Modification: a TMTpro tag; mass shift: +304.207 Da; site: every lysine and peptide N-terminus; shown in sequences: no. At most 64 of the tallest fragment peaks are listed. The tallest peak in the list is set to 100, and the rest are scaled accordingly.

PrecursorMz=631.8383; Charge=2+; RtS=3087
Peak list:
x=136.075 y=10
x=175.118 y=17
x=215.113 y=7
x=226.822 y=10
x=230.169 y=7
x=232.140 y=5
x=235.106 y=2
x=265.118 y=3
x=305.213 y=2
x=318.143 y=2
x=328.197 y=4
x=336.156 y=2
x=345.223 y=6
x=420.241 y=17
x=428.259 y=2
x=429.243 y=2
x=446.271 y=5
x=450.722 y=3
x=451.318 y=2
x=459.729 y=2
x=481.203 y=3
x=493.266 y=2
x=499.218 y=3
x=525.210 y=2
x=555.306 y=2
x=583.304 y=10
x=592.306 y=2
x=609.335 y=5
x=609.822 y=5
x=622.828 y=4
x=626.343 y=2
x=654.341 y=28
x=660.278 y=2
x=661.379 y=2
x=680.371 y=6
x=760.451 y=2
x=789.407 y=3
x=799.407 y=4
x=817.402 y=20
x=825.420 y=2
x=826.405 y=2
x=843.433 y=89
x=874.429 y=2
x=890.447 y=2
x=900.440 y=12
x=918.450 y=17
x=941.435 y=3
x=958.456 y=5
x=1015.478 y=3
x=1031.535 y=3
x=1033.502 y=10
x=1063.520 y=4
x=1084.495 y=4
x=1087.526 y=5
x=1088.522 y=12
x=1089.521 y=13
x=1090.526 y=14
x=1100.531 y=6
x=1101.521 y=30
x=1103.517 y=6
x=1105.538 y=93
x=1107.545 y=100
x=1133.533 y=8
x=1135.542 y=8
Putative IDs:
1. DYAYTIGR (99%)
Formula: C51[13C]7H88N12[15N]2O17
Monoisotopic mass: 1261.6627 Da
Precursor mass error: -0.5 ppm
Matched intensity: 44%
Bonds covered: 7 of 7
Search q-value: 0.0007
Observed mass: 1261.662 Da
Residues whose order the peaks leave open: none
Annotated peaks: [(175.118, "y1"), (232.140, "y2"), (345.223, "y3"), (446.271, "y4"), (609.335, "y5"), (680.371, "y6"), (843.433, "y7"), (420.241, "b1"), (583.304, "b2"), (654.341, "b3"), (817.402, "b4"), (918.450, "b5"), (1031.535, "b6"), (215.113, "y2-NH3"), (328.197, "y3-NH3"), (428.259, "y4-H2O"), (429.243, "y4-NH3"), (592.306, "y5-NH3"), (825.420, "y7-H2O"), (826.405, "y7-NH3"), (900.440, "b5-H2O"), (555.306, "a2"), (626.343, "a3"), (789.407, "a4"), (622.828, "p-H2O 2+"), (235.106, "int YA"), (265.118, "int YT"), (318.143, "int AYT-H2O"), (336.156, "int AYT"), (499.218, "int YAYT"), (136.075, "immonium Y"), (305.213, "intact tag")]

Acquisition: The protease used was trypsin. Measured on Orbitrap Fusion Lumos.